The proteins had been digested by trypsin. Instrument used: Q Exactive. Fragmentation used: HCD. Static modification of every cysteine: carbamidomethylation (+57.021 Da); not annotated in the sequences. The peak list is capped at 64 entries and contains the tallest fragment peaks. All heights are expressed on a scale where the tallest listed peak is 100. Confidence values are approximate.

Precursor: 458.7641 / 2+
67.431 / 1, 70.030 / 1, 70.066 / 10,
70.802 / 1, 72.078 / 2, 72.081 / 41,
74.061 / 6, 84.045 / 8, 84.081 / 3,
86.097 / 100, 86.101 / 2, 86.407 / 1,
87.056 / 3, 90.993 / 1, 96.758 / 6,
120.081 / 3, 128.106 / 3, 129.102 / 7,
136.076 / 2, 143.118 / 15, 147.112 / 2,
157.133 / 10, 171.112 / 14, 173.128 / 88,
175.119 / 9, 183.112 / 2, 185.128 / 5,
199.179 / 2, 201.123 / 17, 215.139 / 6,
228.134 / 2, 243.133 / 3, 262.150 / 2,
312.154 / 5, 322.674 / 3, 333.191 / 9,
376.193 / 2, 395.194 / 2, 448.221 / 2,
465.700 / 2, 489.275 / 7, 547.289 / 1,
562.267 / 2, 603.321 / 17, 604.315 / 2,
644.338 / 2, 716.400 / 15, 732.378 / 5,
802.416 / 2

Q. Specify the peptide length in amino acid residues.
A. Residue count: 8.

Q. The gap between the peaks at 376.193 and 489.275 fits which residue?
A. Measured gap 113.082 versus residue mass 113.084: a match to leucine or isoleucine (L/I).

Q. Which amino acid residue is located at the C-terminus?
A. Arginine [R].

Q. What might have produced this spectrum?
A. SILNLNSR
Estimated confidence: 99%

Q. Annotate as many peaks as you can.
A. 175.119 -> y1, 262.150 -> y2, 376.193 -> y3, 489.275 -> y4, 603.321 -> y5, 716.400 -> y6, 201.123 -> b2, 183.112 -> b2-H2O, 173.128 -> a2, 228.134 -> LN internal, 86.097 -> immonium L/I, 87.056 -> immonium N

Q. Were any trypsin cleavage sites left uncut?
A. The peptide contains none.

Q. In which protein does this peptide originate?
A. F-actin-capping protein subunit beta (TRIADDRAFT_64014, B3RZI5, Trichoplax adhaerens), residues 262 to 269.

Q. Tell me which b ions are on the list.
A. b2.

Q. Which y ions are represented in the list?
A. y1, y2, y3, y4, y5 and y6.